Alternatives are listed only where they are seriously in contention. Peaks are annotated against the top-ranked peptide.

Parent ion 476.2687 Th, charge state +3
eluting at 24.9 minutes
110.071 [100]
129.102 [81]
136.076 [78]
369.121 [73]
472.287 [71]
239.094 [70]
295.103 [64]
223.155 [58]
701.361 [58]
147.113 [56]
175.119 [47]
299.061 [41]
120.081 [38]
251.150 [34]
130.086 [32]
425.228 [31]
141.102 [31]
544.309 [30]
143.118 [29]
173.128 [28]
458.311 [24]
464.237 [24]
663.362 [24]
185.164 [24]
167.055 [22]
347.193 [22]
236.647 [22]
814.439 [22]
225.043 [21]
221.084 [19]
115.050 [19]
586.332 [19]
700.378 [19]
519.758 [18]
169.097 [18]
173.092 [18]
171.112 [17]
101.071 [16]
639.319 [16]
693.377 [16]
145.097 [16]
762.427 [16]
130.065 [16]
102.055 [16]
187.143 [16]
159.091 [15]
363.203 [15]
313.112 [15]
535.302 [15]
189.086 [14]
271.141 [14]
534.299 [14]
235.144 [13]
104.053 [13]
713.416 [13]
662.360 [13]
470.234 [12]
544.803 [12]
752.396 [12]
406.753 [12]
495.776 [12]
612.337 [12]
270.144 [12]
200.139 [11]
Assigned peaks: 175.119 -> y1 | 693.377 -> y7 | 347.193 -> y7++ | 495.776 -> y10++ | 544.309 -> y11++ | 363.203 -> y11+++ | 534.299 -> b4 | 535.302 -> y11-H2O++ | 814.439 -> b7-NH3 | 110.071 -> imm. H
Potential peptides:
- K[+114.0429]PPPSLPAVHGGR | 90%
Modifications: a diglycine remnant of ubiquitin on K1
Molecular formula: C63H103N21O17
Precursor error: +0.1 ppm
Intensity explained: 16%
Bond coverage: 5 of 12
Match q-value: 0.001
Protein's organism: Arabidopsis thaliana
Observed mass: 1425.784 Da
Order not fixed by the main ion series: K1-P2, S5-L6, P7-G12

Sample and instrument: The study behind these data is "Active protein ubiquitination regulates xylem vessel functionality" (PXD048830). The sample was sourced from Arabidopsis thaliana. The enzyme used for digestion was trypsin. Acquisition: HCD on Q Exactive Plus.